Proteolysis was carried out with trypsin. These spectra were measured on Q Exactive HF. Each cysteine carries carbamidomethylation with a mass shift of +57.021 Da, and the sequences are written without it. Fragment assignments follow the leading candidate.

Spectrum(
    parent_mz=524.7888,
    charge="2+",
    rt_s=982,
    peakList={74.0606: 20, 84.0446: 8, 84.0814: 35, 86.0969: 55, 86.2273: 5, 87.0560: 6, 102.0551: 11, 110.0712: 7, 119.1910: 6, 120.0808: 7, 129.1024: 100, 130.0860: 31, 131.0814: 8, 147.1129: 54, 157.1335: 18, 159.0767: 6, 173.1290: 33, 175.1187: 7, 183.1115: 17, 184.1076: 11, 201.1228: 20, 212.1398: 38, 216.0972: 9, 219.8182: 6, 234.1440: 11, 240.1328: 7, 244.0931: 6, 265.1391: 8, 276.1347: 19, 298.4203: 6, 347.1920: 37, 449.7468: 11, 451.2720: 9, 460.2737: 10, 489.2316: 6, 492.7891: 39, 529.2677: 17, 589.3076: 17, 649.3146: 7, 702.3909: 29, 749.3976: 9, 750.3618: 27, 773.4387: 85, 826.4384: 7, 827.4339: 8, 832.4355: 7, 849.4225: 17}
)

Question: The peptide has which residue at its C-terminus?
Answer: The residue is lysine (K).

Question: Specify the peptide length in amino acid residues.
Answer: Peptide length = 9 residues.

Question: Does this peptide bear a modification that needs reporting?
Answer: Yes, oxidation on M1.

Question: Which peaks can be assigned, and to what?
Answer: 147.1129: y1, 347.1920: y3, 460.2737: y4, 773.4387: y7, 451.2720: y8++, 276.1347: b2, 589.3076: b5, 702.3909: b6, 129.1024: y1-H2O, 130.0860: y1-NH3, 212.1398: b2-CH4SO, 492.7891: precursor-CH4SO++, 84.0446: immonium E-H2O, 84.0814: immonium K-NH3, 86.0969: immonium L/I, 102.0551: immonium E

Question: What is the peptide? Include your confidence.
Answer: M(ox)KALEIAEK (98%)

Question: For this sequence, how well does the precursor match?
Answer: Calc. m/z 524.7890, error -0.4 ppm.

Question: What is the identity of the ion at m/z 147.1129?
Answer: You are looking at y1 at m/z 147.1129, which corresponds to the last residue (K), charge 1+.

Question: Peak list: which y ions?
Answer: y1, y3, y4, y7 and y8.